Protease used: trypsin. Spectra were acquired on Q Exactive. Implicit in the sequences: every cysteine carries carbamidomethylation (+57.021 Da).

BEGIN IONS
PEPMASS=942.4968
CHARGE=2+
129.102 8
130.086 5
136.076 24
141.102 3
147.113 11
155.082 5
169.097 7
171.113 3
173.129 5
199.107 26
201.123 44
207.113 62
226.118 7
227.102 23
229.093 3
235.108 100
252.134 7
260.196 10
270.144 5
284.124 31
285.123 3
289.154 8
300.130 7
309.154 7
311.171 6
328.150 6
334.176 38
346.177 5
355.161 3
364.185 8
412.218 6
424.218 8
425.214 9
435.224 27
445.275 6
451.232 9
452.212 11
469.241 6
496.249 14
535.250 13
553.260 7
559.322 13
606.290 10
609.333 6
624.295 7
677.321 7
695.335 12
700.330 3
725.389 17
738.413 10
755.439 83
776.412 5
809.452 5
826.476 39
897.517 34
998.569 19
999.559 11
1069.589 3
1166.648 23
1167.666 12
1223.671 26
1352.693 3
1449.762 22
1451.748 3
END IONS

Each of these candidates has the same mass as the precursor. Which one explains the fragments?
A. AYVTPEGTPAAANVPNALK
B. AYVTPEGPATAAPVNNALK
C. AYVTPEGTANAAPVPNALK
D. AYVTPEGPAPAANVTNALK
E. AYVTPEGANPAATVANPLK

AYVTPEGPATAAPVNNALK, candidate B. Matched b and y fragment ions: 14 for A, 17 for B, 11 for C, 13 for D and 10 for E.

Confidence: very strong, 99%
Peak annotations: 129.102 y1-H2O+; 130.086 y1-NH3+; 136.076 immonium Y; 141.102 int(PA-CO); 147.113 y1+; 155.082 int(GP); 169.097 int(PA); 171.113 int(TP-CO); 173.129 int(VT-CO); 199.107 int(TP); 201.123 int(VT); 207.113 a2+; 226.118 int(GPA); 227.102 int(PE); 229.093 int(NN); 235.108 b2+; 252.134 int(PAT-H2O); 260.196 y2+; 270.144 int(PAT); 284.124 int(PEG); 300.130 int(NNA); 311.171 int(PVN); 328.150 int(TPE); 334.176 b3+; 346.177 int(YVT-H2O); 355.161 int(EGPA); 364.185 int(YVT); 412.218 int(PATAA); 425.214 int(PVNN); 435.224 b4+; 445.275 y4+; 452.212 int(PEGPA); 496.249 int(PVNNA); 553.260 int(PEGPAT); 559.322 y5+; 609.333 int(PVNNAL); 700.330 b7-H2O+; 725.389 y15++; 738.413 y7-NH3+; 755.439 y7+; 809.452 y8-NH3+; 826.476 y8+; 897.517 y9+; 998.569 y10+; 1069.589 y11+; 1166.648 y12+; 1223.671 y13+; 1352.693 y14+; 1449.762 y15+